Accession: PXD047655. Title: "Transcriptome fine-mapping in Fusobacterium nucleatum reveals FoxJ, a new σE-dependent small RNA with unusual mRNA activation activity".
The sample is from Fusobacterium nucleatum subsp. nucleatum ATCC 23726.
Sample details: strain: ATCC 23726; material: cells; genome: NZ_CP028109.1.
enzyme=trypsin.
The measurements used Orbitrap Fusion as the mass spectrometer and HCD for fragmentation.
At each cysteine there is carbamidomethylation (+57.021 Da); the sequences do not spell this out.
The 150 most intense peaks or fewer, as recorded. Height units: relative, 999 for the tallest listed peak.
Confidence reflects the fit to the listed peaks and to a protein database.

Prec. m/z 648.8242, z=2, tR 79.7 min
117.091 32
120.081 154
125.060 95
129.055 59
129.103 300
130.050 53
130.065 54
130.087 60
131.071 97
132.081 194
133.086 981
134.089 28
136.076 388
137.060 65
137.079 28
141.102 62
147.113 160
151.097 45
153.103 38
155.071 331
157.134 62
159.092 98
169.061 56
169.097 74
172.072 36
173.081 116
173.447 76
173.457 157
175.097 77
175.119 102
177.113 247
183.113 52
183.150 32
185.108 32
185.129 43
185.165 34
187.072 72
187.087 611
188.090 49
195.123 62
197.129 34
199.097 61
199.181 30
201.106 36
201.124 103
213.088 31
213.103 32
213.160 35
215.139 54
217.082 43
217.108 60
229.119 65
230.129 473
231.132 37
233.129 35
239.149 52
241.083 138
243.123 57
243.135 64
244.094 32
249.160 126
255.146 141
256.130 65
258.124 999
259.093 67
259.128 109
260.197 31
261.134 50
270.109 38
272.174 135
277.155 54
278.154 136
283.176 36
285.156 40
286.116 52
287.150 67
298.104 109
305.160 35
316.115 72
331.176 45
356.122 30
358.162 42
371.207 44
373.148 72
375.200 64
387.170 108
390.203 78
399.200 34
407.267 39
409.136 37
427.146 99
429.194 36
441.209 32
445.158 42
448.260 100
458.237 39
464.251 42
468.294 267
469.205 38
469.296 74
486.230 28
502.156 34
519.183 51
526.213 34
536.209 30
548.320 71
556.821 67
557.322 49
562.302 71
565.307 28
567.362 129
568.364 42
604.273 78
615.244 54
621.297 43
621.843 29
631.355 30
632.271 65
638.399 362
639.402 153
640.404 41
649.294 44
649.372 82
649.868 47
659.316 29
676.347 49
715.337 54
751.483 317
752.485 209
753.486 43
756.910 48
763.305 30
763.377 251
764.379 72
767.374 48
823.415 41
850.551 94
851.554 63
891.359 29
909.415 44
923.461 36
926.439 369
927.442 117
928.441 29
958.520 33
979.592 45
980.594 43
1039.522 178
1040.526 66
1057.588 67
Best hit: AWIYSNNGIMK
Posterior probability: 99%
Formula: C59H89N15O16S; Calculated monoisotopic mass: 1295.6332 Da; Intensity explained: 31%; Bonds covered: 8 of 10; Taxon: Fusobacterium nucleatum; Order taken from the database: A1-W2, G8-I9
Peak annotations:
- y1, 147.113
- y2, 278.154
- y4, 448.260
- y5, 562.302
- y6, 676.347
- y7, 763.377
- y8, 926.439
- y9, 1039.522
- b2, 258.124
- b3, 371.207
- b5, 621.297
- y1-H2O, 129.103
- y1-NH3, 130.087
- y6-NH3, 659.316
- y8-NH3, 909.415
- a2, 230.129
- internal NGI, 285.156
- internal NNG, 286.116
- internal SNNG, 373.148
- internal NNGI, 399.200
- Imm-Y, 136.076
- Imm-W, 159.092
- Imm-Y 13C, 137.079
- a2 13C, 231.132
- b2 13C, 259.128
- y7 13C, 764.379
- y8 13C, 927.442
- y8 13C2, 928.441
- y9 13C, 1040.526